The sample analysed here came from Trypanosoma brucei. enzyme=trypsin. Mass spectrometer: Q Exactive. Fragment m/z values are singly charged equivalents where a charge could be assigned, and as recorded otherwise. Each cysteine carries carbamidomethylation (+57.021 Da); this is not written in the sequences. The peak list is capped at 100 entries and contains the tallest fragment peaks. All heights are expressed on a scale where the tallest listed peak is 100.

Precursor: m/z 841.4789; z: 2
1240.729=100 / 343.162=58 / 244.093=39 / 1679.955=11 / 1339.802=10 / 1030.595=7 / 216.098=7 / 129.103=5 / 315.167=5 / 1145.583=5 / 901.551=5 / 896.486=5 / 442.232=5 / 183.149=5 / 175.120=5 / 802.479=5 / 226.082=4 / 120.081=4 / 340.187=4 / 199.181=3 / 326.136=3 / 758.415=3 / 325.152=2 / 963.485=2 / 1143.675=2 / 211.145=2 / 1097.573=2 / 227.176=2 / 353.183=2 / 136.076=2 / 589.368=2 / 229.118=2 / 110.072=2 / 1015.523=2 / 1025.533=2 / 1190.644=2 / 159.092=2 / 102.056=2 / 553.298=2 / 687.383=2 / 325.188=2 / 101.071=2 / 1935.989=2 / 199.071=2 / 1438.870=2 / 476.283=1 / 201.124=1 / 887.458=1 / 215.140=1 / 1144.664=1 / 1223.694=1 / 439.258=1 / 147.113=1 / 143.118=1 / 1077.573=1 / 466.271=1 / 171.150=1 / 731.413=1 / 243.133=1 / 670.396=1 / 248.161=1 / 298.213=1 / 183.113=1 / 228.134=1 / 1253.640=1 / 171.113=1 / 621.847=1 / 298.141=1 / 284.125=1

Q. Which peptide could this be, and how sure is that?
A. NEVVPIEVNVLTSLR
Assignment confidence: almost certain

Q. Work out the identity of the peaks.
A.
  102.06 imm E
  175.12 y1
  183.11 int. SL-H2O
  183.15 int. PI-CO
  201.12 int. SL
  211.15 int. PI
  215.14 int. LT
  216.10 a2
  226.08 b2-H2O
  229.12 int. EV
  243.13 int. IE
  244.09 b2
  315.17 a3
  325.15 b3-H2O
  326.14 b3-NH3
  340.19 int. PIE
  343.16 b3
  439.26 int. VPIE
  442.23 b4
  476.28 y4
  553.30 int. PIEVN
  589.37 y5
  670.40 y12 2+
  802.48 y7
  901.55 y8
  1030.60 y9
  1143.68 y10
  1223.69 y11-NH3
  1240.73 y11
  1339.80 y12
  1438.87 y13

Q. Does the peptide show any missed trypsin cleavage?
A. Zero missed sites.